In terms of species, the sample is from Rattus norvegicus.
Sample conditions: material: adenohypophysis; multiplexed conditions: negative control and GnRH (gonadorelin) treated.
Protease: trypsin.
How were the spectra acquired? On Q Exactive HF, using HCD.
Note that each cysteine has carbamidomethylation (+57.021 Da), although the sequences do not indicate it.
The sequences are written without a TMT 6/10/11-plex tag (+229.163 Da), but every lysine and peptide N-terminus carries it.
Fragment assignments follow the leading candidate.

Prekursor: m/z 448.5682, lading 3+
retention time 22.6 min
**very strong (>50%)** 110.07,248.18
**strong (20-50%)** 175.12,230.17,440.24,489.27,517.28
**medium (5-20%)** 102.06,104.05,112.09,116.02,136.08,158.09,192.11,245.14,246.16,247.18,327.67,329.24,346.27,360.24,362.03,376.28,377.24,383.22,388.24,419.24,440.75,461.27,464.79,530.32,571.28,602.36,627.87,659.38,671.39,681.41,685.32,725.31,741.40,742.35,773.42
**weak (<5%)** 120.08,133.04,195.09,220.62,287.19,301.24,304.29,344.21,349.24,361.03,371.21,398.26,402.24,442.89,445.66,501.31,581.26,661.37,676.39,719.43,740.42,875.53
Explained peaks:
104.05 imm. M
110.07 imm. H
112.09 imm. R-NH3
133.04 imm. C(cam)
158.09 y1-NH3
175.12 y1
192.11 y3^2
195.09 internal GH
220.62 y4^2
230.17 intact tag
246.16 y2
301.24 a1
329.24 b1
383.22 y3
440.24 y4
442.89 precursor-NH3^3
461.27 a2
489.27 b2
571.28 y5
602.36 b3
659.38 b4
685.32 y6
725.31 y7-NH3
742.35 y7
773.42 b5
Candidate: VCLGNMGHAR
Reliability: 99%
Not ruled out: none
Mods: only the fixed ones
Elemental formula: C52[13C]4H95N18[15N]O15S2
Error: +2.0 ppm
Intensity explained: 52%
Source protein: Intraflagellar transport protein 140 homolog (Ift140, F1LY69)
Protein's organism: Rattus norvegicus
Stretches of unproven order: none